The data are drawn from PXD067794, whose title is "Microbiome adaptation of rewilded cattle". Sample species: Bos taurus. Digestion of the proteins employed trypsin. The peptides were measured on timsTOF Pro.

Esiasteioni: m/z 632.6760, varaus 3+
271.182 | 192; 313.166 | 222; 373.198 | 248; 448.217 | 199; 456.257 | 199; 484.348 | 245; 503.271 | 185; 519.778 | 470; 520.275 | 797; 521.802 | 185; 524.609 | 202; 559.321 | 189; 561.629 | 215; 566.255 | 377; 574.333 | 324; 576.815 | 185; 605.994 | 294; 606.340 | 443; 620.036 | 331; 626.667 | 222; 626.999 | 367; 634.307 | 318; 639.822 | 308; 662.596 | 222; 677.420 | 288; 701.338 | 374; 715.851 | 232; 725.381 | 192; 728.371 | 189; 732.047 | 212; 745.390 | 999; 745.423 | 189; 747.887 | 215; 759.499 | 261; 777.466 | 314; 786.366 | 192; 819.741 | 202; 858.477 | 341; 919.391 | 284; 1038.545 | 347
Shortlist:
1. (pyro)-QVVRPITNM(ox)INGNTAIR: fairly high, 90%
Theoretical neutral mass: 1895.0047 Da
Precursor error: +0.8 ppm
Matched intensity: 34%
Cleavages seen: 5 of 16
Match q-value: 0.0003
From protein: Bcl-2-like protein 15 (BCL2L15, Q0II48)
Position in protein: 132-148
Residues the ladder does not order: Q1-T7, N11-G12, N13-R17
Assignments: y7^2+ (373.198) | y9^2+ (503.271) | b9^2+ (519.778) | y5 (574.333) | p-H2O^3+ (626.667) | p-NH3^3+ (626.999) | y7-NH3 (728.371) | y7 (745.390) | b7 (777.466) | y8 (858.477) | b9 (1038.545)